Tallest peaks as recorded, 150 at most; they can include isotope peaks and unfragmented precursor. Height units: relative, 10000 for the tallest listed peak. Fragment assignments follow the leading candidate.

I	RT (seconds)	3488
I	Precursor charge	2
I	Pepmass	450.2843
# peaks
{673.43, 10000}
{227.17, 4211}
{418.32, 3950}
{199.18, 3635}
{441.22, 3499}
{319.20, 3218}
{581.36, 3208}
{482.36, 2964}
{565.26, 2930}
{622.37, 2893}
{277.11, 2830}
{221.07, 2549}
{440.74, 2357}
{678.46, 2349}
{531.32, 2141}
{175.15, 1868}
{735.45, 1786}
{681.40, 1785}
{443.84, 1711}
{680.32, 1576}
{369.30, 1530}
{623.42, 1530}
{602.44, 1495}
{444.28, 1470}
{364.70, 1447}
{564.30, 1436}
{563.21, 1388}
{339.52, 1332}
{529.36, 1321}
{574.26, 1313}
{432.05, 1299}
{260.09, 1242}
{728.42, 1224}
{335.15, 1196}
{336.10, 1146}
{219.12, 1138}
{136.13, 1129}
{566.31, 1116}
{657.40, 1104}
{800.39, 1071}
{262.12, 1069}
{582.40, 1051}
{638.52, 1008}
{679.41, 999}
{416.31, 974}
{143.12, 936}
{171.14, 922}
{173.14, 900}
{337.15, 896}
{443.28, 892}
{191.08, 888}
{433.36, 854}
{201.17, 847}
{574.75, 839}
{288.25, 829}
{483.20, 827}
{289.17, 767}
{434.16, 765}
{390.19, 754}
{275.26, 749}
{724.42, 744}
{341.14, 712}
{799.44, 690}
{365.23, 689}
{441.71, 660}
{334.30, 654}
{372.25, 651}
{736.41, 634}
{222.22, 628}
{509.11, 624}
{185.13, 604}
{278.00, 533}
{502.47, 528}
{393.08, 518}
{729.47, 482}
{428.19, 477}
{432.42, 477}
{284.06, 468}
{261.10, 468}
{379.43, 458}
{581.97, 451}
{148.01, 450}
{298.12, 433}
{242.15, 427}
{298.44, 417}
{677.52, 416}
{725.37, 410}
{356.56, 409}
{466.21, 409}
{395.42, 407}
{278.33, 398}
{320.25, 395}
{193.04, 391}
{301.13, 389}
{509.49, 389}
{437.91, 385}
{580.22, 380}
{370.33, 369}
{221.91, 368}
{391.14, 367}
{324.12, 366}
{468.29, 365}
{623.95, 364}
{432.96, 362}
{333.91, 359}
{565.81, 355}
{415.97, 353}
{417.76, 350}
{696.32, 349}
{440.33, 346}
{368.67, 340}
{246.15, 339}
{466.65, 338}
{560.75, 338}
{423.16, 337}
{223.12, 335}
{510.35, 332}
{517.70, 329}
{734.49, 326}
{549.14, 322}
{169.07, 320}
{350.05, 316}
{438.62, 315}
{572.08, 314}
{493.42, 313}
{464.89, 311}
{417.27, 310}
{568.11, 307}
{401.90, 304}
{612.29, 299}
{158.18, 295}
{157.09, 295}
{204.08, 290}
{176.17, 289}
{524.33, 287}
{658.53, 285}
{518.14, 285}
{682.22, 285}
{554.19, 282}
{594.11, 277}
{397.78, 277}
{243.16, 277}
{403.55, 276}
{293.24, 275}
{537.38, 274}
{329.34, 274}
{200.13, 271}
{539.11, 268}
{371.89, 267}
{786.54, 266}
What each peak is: 175.15 y1 +R, 262.12 y2 +S, 319.20 y3 +G, 418.32 y4 +V, 531.32 y5 +I, 602.44 y6 +A, 673.43 y7 +A, 786.54 y8 +L, 227.17 b2 +IL, 369.30 b4 +AA, 482.36 b5 +I, 581.36 b6 +V, 638.52 b7 +G, 199.18 a2, 441.22 precursor-H2O^2+, 370.33 b4 isotope, 483.20 b5 isotope
Suggested sequence: ILAAIVGSR
Conf.: 0.99
Close rivals: n/a
Chemical formula: C40H74N12O11
Error: -6.6 ppm
Bonds covered: 8 of 8
Protein match: Fatty acid hydroxylase domain-containing protein (AB1Y20_003158, A0AB34JDI0)
Protein's organism: Prymnesium parvum
Measured neutral mass: 898.554 Da
Residues the ladder does not order: none

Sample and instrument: Sample source (organism): Prymnesium parvum. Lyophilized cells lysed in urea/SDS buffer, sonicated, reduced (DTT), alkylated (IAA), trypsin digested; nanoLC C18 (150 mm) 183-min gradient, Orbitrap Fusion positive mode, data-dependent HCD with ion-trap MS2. Recorded for this sample: strain: 12B1; material: lyophilized cell pellet; extract: tryptic peptides (urea/SDS lysate). Digestion protease: trypsin. The fragmentation method was CID, and the measurements were made on Orbitrap Fusion. Fragment masses are of low resolution, good to about 0.5 m/z.